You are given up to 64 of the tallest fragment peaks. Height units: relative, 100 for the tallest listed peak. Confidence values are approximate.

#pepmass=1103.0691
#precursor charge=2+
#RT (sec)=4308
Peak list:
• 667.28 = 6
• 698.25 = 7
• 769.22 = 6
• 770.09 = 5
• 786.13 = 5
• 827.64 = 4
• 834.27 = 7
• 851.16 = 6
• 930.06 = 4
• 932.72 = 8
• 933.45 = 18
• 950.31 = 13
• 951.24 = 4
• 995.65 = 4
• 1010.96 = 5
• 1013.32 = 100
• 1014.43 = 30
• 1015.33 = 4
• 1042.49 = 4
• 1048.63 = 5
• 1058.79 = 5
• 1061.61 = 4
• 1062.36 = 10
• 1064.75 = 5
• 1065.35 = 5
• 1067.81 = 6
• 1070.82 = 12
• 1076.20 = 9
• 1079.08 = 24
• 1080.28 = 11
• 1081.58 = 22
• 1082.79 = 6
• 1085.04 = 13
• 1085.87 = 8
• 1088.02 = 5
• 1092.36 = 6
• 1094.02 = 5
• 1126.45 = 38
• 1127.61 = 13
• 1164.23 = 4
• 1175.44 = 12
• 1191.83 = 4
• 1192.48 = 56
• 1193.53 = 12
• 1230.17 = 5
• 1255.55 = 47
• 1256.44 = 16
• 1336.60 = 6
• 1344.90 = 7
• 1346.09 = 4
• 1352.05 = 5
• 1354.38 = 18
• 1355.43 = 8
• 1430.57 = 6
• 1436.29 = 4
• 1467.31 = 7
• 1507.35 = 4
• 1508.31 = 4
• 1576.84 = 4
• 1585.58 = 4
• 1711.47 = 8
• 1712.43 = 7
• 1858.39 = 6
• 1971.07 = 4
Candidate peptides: {"ALYENM[+15.9949]LVELPFAGFFLSK": "99%"}
Calculated mass: 2204.1228 Da
Intensity explained: 68%
Neutral mass: 2204.124 Da
Fragment annotation: y9 at 1013.32; b10 at 1192.48; y11 at 1255.55; y10 at 1126.45; y9 isotope at 1014.43; b9 at 1079.08; b8-NH3 at 933.45; y12 at 1354.38; y11 isotope at 1256.44; b8 at 950.31; y10 isotope at 1127.61; b10 isotope at 1193.53; b10-NH3 at 1175.44; b9 isotope at 1080.28; b9-NH3 at 1062.36; y12 isotope at 1355.43; b15 at 1711.47; b7-NH3 at 834.27; y6 at 698.25; b15 isotope at 1712.43; y12-H2O at 1336.60; b7 at 851.16; y7 at 769.22; y17(2+) at 1010.96; p-H2O(2+) at 1094.02; b8 isotope at 951.24

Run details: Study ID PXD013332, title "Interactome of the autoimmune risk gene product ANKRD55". Species sampled: Homo sapiens. Enzymatic digestion was performed using trypsin. Precursor fragmentation: CID. Fragment m/z values are accurate only to about 0.5.